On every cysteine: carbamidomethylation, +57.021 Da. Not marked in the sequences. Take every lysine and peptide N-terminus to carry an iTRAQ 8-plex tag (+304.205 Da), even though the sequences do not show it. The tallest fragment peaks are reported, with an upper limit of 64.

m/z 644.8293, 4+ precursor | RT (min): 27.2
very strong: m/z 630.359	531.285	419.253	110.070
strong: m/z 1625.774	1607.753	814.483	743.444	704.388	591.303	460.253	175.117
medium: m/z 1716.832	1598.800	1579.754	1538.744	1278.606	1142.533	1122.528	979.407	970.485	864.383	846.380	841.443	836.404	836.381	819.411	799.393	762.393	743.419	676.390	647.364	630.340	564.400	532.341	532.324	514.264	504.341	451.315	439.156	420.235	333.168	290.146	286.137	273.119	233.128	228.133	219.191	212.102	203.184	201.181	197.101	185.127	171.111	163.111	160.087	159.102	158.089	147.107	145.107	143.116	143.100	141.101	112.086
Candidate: NIDDGTSDRPYSHALVAGIDR
Confidence: very high, 99%
Alternatives: none
Molecular formula: C102[13C]7H174N33[15N]O38; Calculated mass: 2575.2933 Da; Precursor mass error: -2.0 ppm; Intensity explained: 62%; Backbone bonds with an ion: 16 of 20; Protein: Large ribosomal subunit protein eL27 (Rpl27, P61358); Location: 28-48; Order taken from the database: T6-D8, P10-Y11, G18-I19
Peaks accounted for:
| m/z | ion |
|---|---|
| 110.07 | imm. H |
| 112.09 | imm. R-17 |
| 175.12 | y(1) |
| 185.13 | int. AL |
| 228.13 | int. VAG |
| 273.12 | y(2)-17 |
| 290.15 | y(2) |
| 419.25 | b(1) |
| 460.25 | y(4) |
| 504.34 | a(2) |
| 514.26 | y(5)-17 |
| 531.29 | y(5) |
| 532.34 | b(2) |
| 630.34 | b(3)-17 |
| 630.36 | y(6) |
| 647.36 | b(3) |
| 743.44 | y(7) |
| 762.39 | b(4) |
| 814.48 | y(8) |
| 819.41 | b(5) |
| 1122.53 | b(8) |
| 1278.61 | b(9) |
| 1538.74 | b(11) |
| 1607.75 | b(12)-18 |
| 1625.77 | b(12) |

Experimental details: The sample originates from Mus musculus. Experimental condition: material: cultured fibroblast cells; time: 24 h treatment; medium: DMEM with 10% fetal bovine serum; mixed in run: normal NIH-3T3 and Ras-transformed NIH-3T3 cells treated with vehicle (DMSO), geldanamycin, PU-H71 or pochoxime A. Protein cleavage by trypsin. Spectra were acquired on TripleTOF 5600.